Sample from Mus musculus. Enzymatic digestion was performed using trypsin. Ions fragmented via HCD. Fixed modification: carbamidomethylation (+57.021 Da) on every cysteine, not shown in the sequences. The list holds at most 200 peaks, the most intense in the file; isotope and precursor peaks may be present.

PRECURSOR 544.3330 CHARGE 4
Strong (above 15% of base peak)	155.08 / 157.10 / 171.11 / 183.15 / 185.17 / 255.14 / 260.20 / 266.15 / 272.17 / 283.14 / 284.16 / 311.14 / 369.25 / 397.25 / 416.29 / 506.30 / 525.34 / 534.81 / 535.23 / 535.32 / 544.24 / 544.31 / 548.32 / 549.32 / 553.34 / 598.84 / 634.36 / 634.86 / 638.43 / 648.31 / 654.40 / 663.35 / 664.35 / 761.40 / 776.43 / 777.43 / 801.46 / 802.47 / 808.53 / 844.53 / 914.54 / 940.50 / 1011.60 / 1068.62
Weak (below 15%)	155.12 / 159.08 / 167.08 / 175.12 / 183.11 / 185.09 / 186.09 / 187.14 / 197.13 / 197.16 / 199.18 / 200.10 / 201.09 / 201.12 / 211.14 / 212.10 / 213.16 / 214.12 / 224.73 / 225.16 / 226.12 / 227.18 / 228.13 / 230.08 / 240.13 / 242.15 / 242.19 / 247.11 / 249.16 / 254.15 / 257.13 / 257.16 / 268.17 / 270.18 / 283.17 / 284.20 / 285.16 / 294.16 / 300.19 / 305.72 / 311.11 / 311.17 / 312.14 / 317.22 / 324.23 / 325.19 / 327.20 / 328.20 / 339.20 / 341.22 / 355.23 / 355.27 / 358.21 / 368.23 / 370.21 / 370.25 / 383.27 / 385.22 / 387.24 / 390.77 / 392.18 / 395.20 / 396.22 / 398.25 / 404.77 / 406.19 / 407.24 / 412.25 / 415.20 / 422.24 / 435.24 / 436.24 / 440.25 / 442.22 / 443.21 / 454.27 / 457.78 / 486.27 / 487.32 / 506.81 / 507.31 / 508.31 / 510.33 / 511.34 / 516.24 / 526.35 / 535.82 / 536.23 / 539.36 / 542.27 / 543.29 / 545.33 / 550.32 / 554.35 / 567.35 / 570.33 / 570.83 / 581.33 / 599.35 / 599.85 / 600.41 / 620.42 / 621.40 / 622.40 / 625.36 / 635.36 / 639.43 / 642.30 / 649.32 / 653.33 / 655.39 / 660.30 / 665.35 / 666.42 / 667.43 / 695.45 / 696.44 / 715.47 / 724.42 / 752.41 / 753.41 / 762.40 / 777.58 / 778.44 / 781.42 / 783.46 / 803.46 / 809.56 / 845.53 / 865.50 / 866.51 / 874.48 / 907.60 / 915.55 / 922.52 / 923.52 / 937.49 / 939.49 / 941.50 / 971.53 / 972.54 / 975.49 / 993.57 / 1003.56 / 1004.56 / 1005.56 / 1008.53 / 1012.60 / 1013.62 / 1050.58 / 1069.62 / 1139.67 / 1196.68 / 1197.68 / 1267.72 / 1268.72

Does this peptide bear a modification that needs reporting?
No.

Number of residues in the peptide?
It has 22 residues.

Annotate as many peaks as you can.
internal-GAG 186.09
internal-AGA 200.10
b2-NH3 225.16
internal-AGP 226.12
internal-GVA 228.13
b2 242.19
internal-AGAG 257.13
y2 260.20
internal-GPL 268.17
internal-IGV 270.18
internal-IIG 284.20
internal-GVAG 285.16
internal-HGV 294.16
internal-SVI 300.19
internal-AGPL 339.20
internal-IGVA 341.22
internal-PLF 358.21
internal-VIIG 383.27
internal-THGV 395.20
internal-PSVI 397.25
internal-PSVI+i 398.25
b8²⁺ 404.77
internal-HGVI 407.24
internal-KPSV 412.25
y4 416.29
internal-FTHG 443.21
y8²⁺ 457.78
y9²⁺ 506.30
y9²⁺+i 506.81
internal-PSVII 510.33
internal-PSVII+i 511.34
b5 525.34
b5+i 526.35
y10²⁺ 534.81
y10²⁺+i 535.32
y10²⁺+2i 535.82
y5 553.34
y5+i 554.35
internal-PSVIIG 567.35
y11²⁺ 570.33
y11²⁺+i 570.83
y12²⁺ 598.84
y12²⁺+i 599.35
y12²⁺+2i 599.85
b6-H2O 620.42
b6-NH3 621.40
b6-NH3+i 622.40
y13-H2O²⁺ 625.36
y13²⁺ 634.36
y13²⁺+i 634.86
b6 638.43
b6+i 639.43
y6 654.40
y7-H2O 783.46
y7 801.46
y7+i 802.47
y7+2i 803.46
b8 808.53
b9 907.60
y8 914.54
y8+i 915.55
y9 1011.60
y9+i 1012.60
y10 1068.62
y10+i 1069.62
y11 1139.67
y12 1196.68
y12+i 1197.68
y13 1267.72
y13+i 1268.72

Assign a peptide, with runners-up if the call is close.
  LKPSVIIGVAGAGPLFTHGVIK - 99%
Probable co-eluting peptide: FYLDLYPR (2+), giving y1 175.12, y2 272.17, b2 311.14, y3 435.24, y4 548.32, y5 663.35, y6 776.43, y7 939.49